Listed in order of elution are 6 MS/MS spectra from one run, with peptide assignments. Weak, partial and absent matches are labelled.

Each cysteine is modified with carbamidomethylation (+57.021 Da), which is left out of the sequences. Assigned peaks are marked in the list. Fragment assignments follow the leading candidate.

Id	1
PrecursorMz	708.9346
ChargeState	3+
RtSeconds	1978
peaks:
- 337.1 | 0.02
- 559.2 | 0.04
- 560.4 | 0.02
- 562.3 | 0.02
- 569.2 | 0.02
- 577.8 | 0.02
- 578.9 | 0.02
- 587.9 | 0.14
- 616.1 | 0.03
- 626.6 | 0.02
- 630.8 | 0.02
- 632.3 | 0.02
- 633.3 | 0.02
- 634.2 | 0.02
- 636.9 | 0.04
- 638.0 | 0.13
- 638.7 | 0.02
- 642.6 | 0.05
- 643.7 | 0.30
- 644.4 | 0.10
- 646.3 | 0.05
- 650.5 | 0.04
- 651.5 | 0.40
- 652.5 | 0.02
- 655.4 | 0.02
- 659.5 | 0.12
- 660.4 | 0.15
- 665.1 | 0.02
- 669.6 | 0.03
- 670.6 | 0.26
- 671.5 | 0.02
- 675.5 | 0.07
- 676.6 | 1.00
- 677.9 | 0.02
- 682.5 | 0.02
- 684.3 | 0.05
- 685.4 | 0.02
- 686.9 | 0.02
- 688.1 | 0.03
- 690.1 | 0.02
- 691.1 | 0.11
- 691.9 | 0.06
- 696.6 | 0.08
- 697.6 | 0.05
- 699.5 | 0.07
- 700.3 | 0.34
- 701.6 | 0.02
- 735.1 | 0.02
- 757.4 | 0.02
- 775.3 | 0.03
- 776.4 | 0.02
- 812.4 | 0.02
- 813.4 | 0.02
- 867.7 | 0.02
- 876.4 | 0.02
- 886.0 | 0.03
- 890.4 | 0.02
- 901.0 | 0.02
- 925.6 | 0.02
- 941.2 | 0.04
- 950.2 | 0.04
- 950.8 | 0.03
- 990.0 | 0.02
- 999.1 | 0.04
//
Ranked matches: no peptide assigned

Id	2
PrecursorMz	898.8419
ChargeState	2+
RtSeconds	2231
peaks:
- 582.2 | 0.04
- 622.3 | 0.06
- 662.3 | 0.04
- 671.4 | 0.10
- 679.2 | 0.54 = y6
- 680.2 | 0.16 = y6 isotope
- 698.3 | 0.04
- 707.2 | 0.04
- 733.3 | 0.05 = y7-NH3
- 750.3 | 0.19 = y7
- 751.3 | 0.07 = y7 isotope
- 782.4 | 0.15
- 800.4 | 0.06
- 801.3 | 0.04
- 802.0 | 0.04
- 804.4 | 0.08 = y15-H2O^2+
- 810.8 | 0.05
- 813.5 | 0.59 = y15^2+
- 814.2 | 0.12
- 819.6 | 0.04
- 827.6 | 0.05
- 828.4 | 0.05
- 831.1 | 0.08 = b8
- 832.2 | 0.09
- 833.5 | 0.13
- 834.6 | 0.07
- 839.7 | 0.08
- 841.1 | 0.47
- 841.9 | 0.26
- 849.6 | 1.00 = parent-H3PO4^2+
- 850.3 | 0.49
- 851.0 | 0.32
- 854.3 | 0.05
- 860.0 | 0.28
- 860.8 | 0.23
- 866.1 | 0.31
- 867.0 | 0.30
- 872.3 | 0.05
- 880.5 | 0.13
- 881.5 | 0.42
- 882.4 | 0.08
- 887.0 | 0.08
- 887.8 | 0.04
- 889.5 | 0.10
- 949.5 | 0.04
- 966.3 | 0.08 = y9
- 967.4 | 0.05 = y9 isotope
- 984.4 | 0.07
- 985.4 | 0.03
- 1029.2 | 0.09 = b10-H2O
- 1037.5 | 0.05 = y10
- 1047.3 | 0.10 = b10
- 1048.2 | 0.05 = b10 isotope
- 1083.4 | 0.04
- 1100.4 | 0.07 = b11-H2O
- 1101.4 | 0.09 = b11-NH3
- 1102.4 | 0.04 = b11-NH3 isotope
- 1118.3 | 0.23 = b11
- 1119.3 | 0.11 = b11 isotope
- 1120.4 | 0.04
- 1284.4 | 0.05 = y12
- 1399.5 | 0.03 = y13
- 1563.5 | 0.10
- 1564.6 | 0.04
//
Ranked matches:
#1 GNPEDSCASEAPGNS[Phospho]PK (prob. 99%)
Elemental formula: C67H106N21O33PS
Theoretical neutral mass: 1795.6720 Da
Error: -1.5 ppm
Protein: Cystin-1 (Cys1, Q8R4T1)

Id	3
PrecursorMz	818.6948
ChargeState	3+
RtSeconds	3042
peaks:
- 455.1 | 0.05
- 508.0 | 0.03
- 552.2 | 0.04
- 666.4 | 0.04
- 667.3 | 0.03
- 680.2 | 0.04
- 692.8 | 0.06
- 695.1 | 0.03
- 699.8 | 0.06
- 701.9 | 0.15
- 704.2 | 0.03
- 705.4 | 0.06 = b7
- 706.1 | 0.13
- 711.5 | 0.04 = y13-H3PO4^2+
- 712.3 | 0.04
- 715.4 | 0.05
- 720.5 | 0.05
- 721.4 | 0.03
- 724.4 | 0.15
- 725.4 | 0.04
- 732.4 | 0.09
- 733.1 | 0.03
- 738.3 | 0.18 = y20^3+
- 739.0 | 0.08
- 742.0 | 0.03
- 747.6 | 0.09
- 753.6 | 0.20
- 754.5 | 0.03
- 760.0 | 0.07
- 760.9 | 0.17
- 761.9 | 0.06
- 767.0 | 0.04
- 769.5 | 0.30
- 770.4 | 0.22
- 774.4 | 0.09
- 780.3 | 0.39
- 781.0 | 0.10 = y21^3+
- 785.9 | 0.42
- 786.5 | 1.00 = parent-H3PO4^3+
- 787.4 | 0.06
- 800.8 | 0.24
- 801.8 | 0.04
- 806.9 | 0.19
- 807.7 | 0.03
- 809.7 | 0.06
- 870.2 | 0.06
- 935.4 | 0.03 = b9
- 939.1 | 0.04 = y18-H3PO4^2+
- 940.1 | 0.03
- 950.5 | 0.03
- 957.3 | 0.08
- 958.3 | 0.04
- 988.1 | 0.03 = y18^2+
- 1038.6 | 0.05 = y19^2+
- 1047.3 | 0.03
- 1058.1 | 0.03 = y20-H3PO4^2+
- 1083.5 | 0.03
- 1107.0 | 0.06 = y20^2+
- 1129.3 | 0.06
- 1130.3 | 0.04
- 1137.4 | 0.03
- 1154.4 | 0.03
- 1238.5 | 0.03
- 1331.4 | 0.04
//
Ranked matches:
#1 LQHTGPADDGATRS[Phospho]PSIDS[Phospho]IQK (prob. 50%)
#2 LQHTGPADDGATRSPS[Phospho]IDS[Phospho]IQK (prob. 30%)
#3 LQHTGPADDGAT[Phospho]RSPSIDS[Phospho]IQK (prob. 5%)
Protein: Plakophilin-4 (Pkp4, Q68FH0)

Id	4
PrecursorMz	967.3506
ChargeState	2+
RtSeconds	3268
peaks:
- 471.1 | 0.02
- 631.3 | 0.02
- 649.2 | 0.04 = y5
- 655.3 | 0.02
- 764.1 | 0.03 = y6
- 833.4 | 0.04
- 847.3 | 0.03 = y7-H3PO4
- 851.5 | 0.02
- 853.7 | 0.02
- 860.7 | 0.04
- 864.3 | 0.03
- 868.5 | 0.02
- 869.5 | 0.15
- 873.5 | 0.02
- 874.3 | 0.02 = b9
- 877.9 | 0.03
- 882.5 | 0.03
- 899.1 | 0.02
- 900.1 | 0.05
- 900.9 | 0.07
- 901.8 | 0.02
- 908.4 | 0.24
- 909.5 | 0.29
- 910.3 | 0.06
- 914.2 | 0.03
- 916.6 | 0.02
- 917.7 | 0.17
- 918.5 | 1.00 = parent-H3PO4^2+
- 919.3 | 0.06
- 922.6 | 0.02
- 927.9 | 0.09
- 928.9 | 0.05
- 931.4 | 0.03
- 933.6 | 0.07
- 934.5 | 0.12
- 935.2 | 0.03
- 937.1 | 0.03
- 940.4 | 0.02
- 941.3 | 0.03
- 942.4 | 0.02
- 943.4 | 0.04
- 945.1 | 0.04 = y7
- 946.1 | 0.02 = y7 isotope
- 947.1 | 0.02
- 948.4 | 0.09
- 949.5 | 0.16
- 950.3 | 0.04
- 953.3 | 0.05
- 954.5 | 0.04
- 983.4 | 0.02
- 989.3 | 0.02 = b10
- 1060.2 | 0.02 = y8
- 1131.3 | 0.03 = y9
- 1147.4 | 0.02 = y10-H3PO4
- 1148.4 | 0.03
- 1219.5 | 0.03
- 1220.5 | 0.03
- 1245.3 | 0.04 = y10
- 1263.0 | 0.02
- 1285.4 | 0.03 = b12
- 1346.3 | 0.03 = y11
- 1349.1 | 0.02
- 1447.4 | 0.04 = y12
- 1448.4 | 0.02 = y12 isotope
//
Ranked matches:
#1 GLGQMTTNADT[Phospho]DGDS[Phospho]YK (prob. 65%)
#2 GLGQMTTNADT[Phospho]DGDSY[Phospho]K (prob. 35%)
Protein: Beta-adducin (Add2, Q9QYB8)

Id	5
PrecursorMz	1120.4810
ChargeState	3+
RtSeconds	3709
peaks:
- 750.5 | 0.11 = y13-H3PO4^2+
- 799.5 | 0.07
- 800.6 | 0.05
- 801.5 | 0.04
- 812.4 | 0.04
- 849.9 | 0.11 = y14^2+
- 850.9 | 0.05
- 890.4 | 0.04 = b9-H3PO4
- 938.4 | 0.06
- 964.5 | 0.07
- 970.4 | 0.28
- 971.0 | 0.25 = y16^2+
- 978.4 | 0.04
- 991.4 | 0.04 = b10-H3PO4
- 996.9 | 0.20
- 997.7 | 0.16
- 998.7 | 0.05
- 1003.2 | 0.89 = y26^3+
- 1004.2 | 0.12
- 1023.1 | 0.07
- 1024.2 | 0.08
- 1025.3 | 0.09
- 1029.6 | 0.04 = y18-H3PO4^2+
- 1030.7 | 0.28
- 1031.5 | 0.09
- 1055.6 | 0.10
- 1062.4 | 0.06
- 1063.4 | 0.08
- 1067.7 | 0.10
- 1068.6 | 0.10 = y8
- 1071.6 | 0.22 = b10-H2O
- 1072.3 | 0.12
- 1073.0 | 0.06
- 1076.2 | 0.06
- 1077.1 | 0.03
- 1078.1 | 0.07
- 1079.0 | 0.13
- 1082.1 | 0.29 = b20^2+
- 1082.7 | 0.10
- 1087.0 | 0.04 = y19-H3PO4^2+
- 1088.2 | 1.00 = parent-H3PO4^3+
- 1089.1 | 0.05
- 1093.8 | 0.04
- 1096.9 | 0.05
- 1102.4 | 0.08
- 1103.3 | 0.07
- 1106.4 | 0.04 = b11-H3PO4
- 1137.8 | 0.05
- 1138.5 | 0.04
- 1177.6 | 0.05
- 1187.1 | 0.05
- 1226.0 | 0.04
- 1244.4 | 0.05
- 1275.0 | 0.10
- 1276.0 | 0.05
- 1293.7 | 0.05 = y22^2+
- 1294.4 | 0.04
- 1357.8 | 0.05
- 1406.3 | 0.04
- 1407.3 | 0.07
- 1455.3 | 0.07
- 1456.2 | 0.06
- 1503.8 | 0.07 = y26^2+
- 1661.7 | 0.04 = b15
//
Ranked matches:
#1 GDT[Phospho]PPPETITDTNLETPSDTERQDQS[Phospho]VQK (prob. 55%)
#2 GDT[Phospho]PPPETITDTNLETPS[Phospho]DTERQDQSVQK (prob. 15%)
#3 GDT[Phospho]PPPETITDTNLETPSDT[Phospho]ERQDQSVQK (prob. 10%)
#4 GDT[Phospho]PPPETITDTNLET[Phospho]PSDTERQDQSVQK (prob. 10%)
Protein: Capping protein inhibiting regulator of actin like (Cracdl, E9Q3M9)

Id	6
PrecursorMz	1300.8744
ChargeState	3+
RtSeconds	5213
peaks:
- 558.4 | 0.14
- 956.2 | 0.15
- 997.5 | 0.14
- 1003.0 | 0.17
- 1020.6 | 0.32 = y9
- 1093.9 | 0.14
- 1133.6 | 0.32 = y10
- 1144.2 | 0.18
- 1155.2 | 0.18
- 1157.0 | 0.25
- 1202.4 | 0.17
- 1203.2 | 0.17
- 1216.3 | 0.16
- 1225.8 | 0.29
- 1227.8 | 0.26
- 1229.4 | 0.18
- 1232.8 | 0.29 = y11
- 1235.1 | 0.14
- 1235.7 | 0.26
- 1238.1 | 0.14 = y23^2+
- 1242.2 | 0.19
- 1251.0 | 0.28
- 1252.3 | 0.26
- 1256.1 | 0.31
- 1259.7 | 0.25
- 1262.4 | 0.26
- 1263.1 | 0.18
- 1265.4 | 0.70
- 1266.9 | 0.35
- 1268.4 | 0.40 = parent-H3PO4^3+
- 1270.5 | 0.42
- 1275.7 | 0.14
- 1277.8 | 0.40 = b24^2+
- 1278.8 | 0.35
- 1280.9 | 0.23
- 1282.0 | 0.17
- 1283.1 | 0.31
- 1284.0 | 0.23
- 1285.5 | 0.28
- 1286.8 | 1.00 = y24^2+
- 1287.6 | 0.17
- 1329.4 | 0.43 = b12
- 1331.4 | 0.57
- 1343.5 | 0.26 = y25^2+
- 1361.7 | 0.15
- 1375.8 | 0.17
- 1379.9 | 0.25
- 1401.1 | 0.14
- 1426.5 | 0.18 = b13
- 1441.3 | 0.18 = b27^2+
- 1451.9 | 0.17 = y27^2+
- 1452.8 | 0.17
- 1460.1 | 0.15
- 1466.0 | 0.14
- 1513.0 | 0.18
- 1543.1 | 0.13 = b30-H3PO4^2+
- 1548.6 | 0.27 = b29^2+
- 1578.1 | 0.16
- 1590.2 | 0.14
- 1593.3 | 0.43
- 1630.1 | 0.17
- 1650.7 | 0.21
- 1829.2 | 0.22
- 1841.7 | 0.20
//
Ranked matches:
#1 S[Phospho]M[Oxidation]SEDAGPQESNPSADDFTSESTSDVLNTSLETVTR (prob. 30%)
#2 SM[Oxidation]S[Phospho]EDAGPQESNPSADDFTSESTSDVLNTSLETVTR (prob. 25%)

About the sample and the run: Origin (species): Mus musculus. Experimental condition: material: hippocampus; time: 9 months of age; extract: TiO2-enriched phosphopeptides. Proteins were digested with trypsin. Acquisition: CID on LTQ Orbitrap Elite. The fragment scans are low resolution (about ±0.5 m/z).